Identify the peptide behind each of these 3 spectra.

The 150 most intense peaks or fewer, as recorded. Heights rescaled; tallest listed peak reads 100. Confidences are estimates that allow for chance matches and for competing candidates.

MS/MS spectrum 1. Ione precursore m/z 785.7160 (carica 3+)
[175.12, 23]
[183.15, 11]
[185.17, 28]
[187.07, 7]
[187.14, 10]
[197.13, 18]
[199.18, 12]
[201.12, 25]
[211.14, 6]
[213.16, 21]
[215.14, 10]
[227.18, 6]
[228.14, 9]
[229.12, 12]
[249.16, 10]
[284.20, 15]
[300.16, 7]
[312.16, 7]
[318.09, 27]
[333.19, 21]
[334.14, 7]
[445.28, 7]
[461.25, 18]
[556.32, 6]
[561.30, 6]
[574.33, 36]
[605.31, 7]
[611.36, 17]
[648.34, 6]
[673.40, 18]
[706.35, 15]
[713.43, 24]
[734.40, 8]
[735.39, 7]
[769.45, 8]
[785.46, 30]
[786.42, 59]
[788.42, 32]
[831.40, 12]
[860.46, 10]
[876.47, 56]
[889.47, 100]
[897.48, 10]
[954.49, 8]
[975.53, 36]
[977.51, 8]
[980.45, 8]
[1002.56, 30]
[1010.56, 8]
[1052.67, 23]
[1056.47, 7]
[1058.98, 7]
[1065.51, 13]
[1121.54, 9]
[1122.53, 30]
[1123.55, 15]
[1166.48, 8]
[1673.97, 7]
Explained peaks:
175.12  y1 +R
333.19  y3 +TG
461.25  y4 +Q
574.33  y5 +L
673.40  y6 +V
788.42  y7 +D
889.47  y8 +T
1002.56  y9 +I
318.09  b3 +SDD
556.32  y5-H2O
Rank 1: SDDVFM[+15.9949]YYTTLITDVLQTGR via the M+1 peak, good
Calculated mass: 2353.1148 Da

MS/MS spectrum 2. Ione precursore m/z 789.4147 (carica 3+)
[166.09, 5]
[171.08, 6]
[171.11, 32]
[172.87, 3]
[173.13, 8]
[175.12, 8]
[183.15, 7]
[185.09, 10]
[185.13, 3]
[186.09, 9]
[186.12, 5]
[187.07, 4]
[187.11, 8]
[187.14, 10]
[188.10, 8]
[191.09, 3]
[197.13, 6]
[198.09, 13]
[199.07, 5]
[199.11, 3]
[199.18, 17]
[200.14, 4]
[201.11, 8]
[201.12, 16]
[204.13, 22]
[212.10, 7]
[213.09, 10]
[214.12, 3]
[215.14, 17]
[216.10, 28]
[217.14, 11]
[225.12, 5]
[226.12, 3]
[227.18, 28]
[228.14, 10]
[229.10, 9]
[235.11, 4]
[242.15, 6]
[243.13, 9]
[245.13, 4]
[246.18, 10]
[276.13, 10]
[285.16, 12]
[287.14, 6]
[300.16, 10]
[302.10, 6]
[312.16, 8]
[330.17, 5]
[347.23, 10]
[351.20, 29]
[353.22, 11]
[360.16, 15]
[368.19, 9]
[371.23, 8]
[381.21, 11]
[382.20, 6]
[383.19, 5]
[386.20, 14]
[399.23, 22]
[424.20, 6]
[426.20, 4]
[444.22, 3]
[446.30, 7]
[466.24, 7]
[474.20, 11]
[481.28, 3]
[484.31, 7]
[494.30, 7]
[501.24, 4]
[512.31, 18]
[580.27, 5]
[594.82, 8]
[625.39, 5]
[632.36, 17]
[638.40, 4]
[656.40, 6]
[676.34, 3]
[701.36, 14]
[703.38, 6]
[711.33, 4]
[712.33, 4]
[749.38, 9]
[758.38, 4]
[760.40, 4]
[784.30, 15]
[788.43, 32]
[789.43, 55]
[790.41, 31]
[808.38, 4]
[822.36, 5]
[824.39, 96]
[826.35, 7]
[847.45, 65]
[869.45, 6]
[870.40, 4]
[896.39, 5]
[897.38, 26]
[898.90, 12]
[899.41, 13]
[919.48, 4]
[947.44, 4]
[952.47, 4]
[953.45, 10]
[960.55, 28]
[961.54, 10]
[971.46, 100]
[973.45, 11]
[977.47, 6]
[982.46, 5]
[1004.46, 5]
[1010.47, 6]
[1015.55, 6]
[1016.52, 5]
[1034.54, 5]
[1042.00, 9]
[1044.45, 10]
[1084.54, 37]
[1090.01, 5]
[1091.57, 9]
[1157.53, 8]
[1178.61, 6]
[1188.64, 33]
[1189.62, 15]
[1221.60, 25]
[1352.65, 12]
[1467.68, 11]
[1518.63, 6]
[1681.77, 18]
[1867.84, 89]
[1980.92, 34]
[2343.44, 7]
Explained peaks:
246.18  y2 +VK
347.23  y3 +T
446.30  y4 +V
632.36  y6 +GE
847.45  y8 +SQ
960.55  y9 +I
1091.57  y10 +M
1188.64  y11 +P
594.82  y11^2+
676.34  y12^2+ +Y
227.18  b2 +LL
656.40  b6
1015.55  b9 +PFD
1178.61  b10 +Y
215.14  y4-NH3^2+
199.18  a2
Rank 1: LLITTNPFDYPMISQGEVTVK, firm
Calculated mass: 2365.2239 Da | Mass error: -0.7 ppm

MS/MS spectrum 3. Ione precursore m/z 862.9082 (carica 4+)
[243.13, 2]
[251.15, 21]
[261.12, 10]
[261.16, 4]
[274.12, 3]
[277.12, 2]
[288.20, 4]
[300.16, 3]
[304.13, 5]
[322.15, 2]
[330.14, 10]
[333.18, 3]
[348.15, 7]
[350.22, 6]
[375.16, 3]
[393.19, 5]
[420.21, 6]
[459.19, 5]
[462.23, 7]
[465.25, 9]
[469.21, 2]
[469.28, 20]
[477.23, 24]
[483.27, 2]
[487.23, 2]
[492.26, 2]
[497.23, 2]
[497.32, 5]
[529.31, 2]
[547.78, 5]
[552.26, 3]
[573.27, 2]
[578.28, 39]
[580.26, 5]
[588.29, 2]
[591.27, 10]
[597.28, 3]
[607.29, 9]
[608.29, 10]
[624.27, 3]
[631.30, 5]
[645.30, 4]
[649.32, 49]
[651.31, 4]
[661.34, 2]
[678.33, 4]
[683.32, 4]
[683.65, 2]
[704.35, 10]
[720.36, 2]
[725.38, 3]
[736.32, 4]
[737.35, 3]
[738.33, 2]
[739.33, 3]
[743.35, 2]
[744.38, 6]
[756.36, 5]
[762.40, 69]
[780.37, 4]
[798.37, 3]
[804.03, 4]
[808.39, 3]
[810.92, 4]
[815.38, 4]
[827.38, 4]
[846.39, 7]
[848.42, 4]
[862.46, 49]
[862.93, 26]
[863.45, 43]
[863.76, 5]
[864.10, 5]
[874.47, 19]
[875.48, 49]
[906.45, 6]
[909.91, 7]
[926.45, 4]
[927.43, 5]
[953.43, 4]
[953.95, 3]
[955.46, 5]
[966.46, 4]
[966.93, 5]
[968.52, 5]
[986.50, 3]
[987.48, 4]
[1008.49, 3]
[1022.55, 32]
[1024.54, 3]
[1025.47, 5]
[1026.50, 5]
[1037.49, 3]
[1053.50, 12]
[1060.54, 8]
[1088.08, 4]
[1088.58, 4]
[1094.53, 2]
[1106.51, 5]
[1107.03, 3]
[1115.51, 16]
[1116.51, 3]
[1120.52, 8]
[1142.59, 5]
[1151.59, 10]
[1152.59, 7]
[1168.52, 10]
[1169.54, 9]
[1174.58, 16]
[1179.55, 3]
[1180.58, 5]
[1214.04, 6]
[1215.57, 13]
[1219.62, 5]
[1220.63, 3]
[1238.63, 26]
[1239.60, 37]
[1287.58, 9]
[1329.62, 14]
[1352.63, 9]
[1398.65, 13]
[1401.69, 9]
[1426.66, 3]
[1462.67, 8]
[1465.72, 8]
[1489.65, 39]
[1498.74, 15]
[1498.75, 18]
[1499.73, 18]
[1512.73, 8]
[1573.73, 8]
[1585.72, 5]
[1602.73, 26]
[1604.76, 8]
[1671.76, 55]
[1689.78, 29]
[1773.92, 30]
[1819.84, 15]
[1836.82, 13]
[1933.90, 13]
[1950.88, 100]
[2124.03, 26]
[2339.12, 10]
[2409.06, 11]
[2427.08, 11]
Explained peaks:
333.18  y3 +ADK
420.21  y4 +S
477.23  y5 +G
578.28  y6 +T
649.32  y7 +A
762.40  y8 +L
875.48  y9 +I
1022.55  y10 +F
1151.59  y11 +E
1238.63  y12 +S
1401.69  y13 +Y
1498.74  y14 +P
322.15  b3 +PSH
393.19  b4 +A
492.26  b5 +V
607.29  b6 +D
678.33  b7 +A
815.38  b8 +H
987.48  b10 +TA
1215.57  b12 +EV
608.29  b12^2+
1329.62  b13 +N
1489.65  b14 +C[+57.0215]
497.23  b14^3+
1602.73  b15 +L
1689.78  b16 +S
1836.82  b17 +F
1950.88  b18 +N
683.32  b19^3+ +P
2427.08  b22 +YSE
1214.04  b22^2+
1287.58  b23^2+ +F
631.30  y7-H2O
744.38  y8-H2O
736.32  b14-H2O^2+
1585.72  b15-NH3
1671.76  b16-H2O
1819.84  b17-NH3
909.91  b17-H2O^2+
966.93  b18-H2O^2+
2409.06  b22-H2O
261.16  internal FI
274.12  internal C[+57.0215]L
277.12  internal EF
300.16  internal AEV
330.14  internal PYS-H2O
348.15  internal PYS
375.16  internal NPY
624.27  internal PYSEF
737.35  internal PYSEFI
683.65  b19^3+ isotope
1499.73  y14 isotope
Rank 1: PSHAVDAHTAEVNC[+57.0215]LSFNPYSEFILATGSADK, firm
Calculated mass: 3447.6041 Da | Mass error: -0.1 ppm

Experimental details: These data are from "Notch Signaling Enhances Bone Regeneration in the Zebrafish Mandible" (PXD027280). Species of origin: Danio rerio. Homogenized mandible tissue protein (200 µg) digested by FASP with LysC and trypsin, C18 desalted; nanoUPLC 180 min reversed-phase gradient on Q Exactive HF, positive ESI, Top15 data-dependent HCD. The protein sample was treated with trypsin for digestion. Tandem mass spectra were obtained on Q Exactive HF. Peaks come from MaxQuant's processed lists, in which most multiply charged fragments are given as 1+.